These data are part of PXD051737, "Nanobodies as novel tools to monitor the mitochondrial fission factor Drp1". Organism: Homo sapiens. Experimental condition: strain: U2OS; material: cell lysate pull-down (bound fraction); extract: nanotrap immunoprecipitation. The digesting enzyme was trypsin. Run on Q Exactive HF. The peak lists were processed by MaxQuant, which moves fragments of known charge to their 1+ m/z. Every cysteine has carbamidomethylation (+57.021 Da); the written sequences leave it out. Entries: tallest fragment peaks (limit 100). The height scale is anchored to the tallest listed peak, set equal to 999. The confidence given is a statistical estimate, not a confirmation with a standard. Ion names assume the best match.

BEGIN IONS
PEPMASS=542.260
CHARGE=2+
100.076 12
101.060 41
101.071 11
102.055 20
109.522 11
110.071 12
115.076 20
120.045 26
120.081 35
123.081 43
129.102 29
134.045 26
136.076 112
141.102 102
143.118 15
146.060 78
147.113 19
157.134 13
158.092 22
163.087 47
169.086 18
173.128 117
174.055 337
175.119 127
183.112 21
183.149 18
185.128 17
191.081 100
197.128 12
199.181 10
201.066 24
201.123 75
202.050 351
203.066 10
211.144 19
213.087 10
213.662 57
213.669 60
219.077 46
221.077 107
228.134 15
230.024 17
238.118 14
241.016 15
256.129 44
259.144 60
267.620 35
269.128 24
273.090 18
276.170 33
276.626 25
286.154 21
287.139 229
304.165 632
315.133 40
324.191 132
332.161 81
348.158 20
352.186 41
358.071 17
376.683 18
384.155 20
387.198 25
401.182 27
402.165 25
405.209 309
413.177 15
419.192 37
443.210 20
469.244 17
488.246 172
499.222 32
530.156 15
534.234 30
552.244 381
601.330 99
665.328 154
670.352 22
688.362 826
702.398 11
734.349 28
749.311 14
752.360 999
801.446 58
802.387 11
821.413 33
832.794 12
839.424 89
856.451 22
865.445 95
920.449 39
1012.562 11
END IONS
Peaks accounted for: 175.119 y_1, 405.209 y_3, 552.244 y_4, 276.626 y_4++, 665.328 y_5, 752.360 y_6, 376.683 y_6++, 865.445 y_7, 332.161 b_2, 419.192 b_3, 158.092 y_1-NH3, 286.154 y_2-H2O, 387.198 y_3-H2O, 488.246 y_4-CH4SO, 534.234 y_4-H2O, 267.620 y_4-H2O++, 601.330 y_5-CH4SO, 688.362 y_6-CH4SO, 734.349 y_6-H2O, 801.446 y_7-CH4SO, 401.182 b_3-H2O, 191.081 a_1, 173.128 int(IS-CO), 183.112 int(IS-H2O), 201.123 int(IS), 348.158 int(SIM[+15.9949]), 102.055 immonium E
Assignment: W[+31.9898]ISIM[+15.9949]TER, probability 0.90
PTMs: dioxidation on W1 and oxidation on M5
Formula: C46H74N12O16S
Order not shown by the fragments: T6-E7